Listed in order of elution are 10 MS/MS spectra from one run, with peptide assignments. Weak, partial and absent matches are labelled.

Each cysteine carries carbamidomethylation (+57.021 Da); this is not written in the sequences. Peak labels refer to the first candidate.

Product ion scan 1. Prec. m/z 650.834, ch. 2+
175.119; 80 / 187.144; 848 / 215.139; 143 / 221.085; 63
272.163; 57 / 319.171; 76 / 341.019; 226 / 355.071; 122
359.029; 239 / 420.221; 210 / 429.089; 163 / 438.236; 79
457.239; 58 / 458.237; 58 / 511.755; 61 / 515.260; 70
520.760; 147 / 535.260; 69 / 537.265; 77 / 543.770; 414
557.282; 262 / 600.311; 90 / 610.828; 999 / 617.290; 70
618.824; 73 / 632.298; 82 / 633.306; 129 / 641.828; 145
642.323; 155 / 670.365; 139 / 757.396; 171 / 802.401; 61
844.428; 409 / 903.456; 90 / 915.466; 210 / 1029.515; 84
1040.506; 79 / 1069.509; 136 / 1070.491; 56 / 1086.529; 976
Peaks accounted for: 175.12 y1; 319.17 y3; 420.22 y4; 557.28 y5; 670.37 y6; 757.40 y7; 844.43 y8; 915.47 y9; 458.24 y9(2+); 1029.52 y10; 515.26 y10(2+); 1086.53 y11; 543.77 y11(2+); 600.31 y12(2+); 215.14 b2; 272.16 b3; 457.24 b5; 187.14 a2; 641.83 p-18(2+); 642.32 p-17(2+)
First choice: TIGNASSLHTSGR, probability 99%

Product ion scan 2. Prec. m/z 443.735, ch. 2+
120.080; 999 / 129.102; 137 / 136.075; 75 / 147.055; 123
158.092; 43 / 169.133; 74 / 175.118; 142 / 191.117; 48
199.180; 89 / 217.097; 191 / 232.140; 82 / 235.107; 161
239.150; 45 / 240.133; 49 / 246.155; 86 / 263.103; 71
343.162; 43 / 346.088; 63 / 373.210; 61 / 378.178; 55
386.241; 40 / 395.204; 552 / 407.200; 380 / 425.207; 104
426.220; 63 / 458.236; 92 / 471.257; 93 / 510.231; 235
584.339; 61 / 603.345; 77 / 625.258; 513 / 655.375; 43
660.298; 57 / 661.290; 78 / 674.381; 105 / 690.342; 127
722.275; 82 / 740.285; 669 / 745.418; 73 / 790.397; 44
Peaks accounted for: 175.12 y1; 246.16 y2; 458.24 y4; 660.30 y6; 158.09 y1-17; 199.18 a2
First choice: ILSDPDAR, probability 85%
Probable co-eluting peptide: KQDVLAAAEQKK, 3+, precursor 443.59. Ions: 471.26 b4; 584.34 b5; 603.35 y5; 655.38 b6; 674.38 y6; 745.42 y7

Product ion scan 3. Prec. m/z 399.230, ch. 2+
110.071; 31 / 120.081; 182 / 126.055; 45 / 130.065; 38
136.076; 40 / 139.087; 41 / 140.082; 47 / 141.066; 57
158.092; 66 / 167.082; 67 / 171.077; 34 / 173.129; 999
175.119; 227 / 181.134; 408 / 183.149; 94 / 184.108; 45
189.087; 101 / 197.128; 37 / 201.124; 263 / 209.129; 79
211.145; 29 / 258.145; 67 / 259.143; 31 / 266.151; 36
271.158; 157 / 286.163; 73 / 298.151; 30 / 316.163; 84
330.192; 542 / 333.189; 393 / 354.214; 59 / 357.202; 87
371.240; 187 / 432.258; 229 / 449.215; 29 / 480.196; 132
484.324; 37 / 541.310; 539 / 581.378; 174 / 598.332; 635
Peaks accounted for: 175.12 y1; 371.24 y3; 484.32 y4; 581.38 y5; 158.09 y1-17; 354.21 y3-17; 189.09 a2
First choice: SEPLPVR, probability 90%

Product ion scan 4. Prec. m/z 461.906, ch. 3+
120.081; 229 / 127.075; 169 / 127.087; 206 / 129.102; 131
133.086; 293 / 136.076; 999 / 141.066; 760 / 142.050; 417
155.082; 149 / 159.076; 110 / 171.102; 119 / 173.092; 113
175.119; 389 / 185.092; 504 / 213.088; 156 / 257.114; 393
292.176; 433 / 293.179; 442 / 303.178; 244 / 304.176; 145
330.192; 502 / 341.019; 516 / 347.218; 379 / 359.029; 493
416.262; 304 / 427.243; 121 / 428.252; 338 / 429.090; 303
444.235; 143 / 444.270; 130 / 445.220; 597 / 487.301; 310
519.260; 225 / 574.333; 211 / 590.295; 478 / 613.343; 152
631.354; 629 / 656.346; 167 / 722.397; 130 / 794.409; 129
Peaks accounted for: 175.12 y1; 303.18 y2; 416.26 y3; 487.30 y4; 574.33 y5; 631.35 y6; 794.41 y7; 519.26 b5; 590.30 b6; 613.34 y6-18; 120.08 imm(F); 136.08 imm(Y)
First choice: KGDFAAYGSALQR, probability 99%

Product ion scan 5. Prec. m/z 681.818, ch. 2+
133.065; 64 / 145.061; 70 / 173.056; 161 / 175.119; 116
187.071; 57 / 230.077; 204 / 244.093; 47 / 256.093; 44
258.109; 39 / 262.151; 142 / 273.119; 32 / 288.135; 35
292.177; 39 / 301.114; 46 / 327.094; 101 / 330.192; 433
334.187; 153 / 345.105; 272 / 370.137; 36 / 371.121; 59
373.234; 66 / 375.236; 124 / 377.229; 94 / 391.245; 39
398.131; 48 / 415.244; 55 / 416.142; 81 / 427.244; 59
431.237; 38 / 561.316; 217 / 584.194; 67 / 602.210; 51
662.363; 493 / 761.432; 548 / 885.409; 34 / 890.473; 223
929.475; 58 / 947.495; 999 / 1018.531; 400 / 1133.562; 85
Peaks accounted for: 175.12 y1; 262.15 y2; 375.24 y3; 561.32 y4; 662.36 y5; 761.43 y6; 890.47 y7; 947.50 y8; 1018.53 y9; 1133.56 y10; 173.06 b2; 230.08 b3; 345.11 b4; 416.14 b5; 602.21 b7; 327.09 b4-18; 398.13 b5-18; 584.19 b7-18; 145.06 a2; 187.07 DA internal; 244.09 GDA internal; 258.11 AGE internal; 288.14 TW internal; 301.11 GGDA internal
First choice: DGGDAGEVTWLSR, probability 99%

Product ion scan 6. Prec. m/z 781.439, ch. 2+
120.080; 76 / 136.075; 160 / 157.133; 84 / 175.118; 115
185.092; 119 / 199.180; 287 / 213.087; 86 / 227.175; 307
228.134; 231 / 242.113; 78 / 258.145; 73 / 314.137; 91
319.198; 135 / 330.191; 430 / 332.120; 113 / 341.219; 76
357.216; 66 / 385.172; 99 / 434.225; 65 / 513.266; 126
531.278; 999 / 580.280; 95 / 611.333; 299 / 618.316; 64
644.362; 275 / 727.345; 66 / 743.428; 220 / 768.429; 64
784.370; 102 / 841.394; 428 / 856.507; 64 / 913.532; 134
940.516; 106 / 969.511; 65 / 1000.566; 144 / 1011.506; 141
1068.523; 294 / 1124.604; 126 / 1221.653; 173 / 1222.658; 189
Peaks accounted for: 175.12 y1; 644.36 y5; 940.52 y9; 1124.60 y11; 1221.65 y12; 611.33 y12(2+); 228.13 b2; 341.22 b3; 1222.66 y12 13C
First choice: VQLPPSPAGAVQELR, probability 90%
Probable co-eluting peptide: ILVQANEAETTTASGLVIPDTAK, 3+, precursor 781.42. Ions: 227.18 b2; 319.20 y3; 434.23 y4; 531.28 y5; 743.43 y7; 856.51 y8; 913.53 y9; 1000.57 y10

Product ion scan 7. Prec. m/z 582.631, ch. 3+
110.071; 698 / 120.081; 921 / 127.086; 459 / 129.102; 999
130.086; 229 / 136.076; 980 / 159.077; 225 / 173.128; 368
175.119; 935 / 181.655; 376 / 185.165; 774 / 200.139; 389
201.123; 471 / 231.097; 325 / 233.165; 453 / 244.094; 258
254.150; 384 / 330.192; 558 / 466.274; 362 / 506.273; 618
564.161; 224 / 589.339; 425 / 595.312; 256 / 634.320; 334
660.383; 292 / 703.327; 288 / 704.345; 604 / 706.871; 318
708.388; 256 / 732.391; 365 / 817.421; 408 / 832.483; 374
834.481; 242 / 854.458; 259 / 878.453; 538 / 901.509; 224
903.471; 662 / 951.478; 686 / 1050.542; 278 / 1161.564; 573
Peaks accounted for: 175.12 y1; 506.27 y4; 634.32 y5; 878.45 y7; 1161.56 y10; 704.35 PFQPYA internal; 110.07 imm(H); 120.08 imm(F); 136.08 imm(Y)
First choice: HTFAKPGEPFQPYAR, probability 90%

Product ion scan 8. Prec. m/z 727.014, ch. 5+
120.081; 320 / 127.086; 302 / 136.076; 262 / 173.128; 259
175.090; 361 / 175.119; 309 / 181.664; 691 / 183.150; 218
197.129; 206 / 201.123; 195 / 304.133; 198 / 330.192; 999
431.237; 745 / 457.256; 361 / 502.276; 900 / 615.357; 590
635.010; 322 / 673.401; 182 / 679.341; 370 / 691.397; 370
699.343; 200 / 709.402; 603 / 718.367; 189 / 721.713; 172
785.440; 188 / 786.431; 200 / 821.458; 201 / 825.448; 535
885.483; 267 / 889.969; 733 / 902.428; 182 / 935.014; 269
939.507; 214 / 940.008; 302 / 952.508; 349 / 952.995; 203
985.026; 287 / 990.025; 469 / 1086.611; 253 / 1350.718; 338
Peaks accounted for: 175.12 y1; 431.24 y5; 502.28 y6; 615.36 y7; 197.13 b2; 821.46 b17(2+); 885.48 b19(2+); 935.01 b20(2+)
First choice: VPLIGGTITHPVQGEAAAGVVLLRPASPGTGVIAGGAAR, probability 60%

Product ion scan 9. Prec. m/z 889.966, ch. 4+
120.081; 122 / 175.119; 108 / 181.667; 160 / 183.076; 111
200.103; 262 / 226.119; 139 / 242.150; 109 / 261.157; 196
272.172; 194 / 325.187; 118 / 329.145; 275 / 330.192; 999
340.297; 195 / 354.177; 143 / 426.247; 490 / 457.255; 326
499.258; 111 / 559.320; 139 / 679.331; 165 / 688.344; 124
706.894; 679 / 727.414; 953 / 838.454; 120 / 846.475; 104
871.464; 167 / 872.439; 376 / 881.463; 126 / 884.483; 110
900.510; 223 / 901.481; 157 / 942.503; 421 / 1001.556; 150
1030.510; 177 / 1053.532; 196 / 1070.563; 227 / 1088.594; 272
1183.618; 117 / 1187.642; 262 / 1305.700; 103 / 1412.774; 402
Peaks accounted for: 261.16 y2; 559.32 y5; 727.41 y7; 942.50 y9; 1070.56 y10; 200.10 b2; 329.15 b3; 499.26 b5; 838.45 y8-17; 1053.53 y10-17; 183.08 b2-17; 881.46 b8-18; 226.12 AGP internal; 242.15 IGA internal; 325.19 VAGP internal; 354.18 PANA internal
First choice: AQELGLTWLAEIGAHGVVAGPDSTLQSQPANAINK, probability 60%

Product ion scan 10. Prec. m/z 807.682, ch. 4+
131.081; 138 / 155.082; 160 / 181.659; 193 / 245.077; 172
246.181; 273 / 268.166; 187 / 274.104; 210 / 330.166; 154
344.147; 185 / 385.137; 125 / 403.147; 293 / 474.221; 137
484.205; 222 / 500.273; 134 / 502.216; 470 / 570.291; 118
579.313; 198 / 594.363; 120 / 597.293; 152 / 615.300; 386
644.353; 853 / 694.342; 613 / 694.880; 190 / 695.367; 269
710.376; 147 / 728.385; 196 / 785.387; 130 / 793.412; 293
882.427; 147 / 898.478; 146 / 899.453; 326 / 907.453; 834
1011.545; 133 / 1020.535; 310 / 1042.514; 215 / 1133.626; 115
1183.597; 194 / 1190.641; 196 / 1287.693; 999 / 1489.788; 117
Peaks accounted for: 246.18 y2; 579.31 y5; 694.34 y6; 793.41 y7; 907.45 y8; 1020.54 y9; 1133.63 y10; 1190.64 y11; 1287.69 y12; 644.35 y12(2+); 694.88 y13(2+); 1489.79 y14; 274.10 b3; 403.15 b4; 502.22 b5; 615.30 b6; 728.39 b7; 899.45 b9; 1183.60 b12; 385.14 b4-18; 484.21 b5-18; 597.29 b6-18; 710.38 b7-18; 882.43 b9-17; 131.08 a2; 474.22 a5; 155.08 PG internal; 245.08 DE internal; 268.17 PGL internal; 330.17 ITD internal; 344.15 DEV internal; 594.36 PGLINV internal
First choice: SADEVLLNGVQGITDLITTPGLINVDFADVK, probability 99%

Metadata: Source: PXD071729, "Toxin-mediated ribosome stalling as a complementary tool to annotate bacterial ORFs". Taxonomy: Mycobacterium tuberculosis H37Rv. Proteolysis was carried out with trypsin. For these measurements the instrument was Orbitrap Eclipse.